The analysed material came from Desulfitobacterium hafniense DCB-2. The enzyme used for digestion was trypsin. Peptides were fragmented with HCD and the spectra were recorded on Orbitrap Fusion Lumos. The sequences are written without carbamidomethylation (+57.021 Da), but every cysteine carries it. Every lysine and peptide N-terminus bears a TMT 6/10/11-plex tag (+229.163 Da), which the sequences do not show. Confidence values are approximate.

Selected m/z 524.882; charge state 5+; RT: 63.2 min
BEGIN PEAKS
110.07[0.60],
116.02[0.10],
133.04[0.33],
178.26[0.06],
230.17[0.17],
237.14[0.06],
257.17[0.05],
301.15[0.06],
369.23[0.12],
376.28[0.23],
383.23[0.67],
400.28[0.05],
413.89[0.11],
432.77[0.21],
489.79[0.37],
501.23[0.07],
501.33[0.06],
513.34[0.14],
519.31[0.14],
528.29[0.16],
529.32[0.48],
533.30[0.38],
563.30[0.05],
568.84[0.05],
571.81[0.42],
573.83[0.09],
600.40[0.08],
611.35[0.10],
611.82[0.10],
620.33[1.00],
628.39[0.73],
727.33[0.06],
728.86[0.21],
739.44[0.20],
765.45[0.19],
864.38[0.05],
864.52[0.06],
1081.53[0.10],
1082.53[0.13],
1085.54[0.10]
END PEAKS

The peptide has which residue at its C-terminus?
Lysine, K.

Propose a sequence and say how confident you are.
GLEVHVNSVGCPSCRPEHK
Est. probability: 99%

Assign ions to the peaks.
620.33 → y8++
628.39 → b4
383.23 → b5++
110.07 → H immonium
529.32 → b3
571.81 → y7++
533.30 → b8++
489.79 → b7++
133.04 → C(cam) immonium
376.28 → y1
432.77 → b6++
728.86 → y10++
739.44 → y4
765.45 → b5
230.17 → cleaved tag
528.29 → y6++
513.34 → y2
413.89 → y8+++
611.35 → b10++
611.82 → y8-NH3++
573.83 → b9-H2O++
600.40 → a4
501.23 → int. PSCR
501.33 → a3
237.14 → int. VH
727.33 → int. PSCRPE
864.52 → b6
301.15 → int. VNS
400.28 → b2
257.17 → y2++
563.30 → y7-NH3++

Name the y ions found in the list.
y1, y2, y4, y6, y7, y8 and y10.

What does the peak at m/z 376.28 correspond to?
Peak m/z 376.28 -> y1: the last residue (K), charge 1+.

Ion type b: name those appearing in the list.
b2, b3, b4, b5, b6, b7, b8 and b10.

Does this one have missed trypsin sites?
No missed cleavages.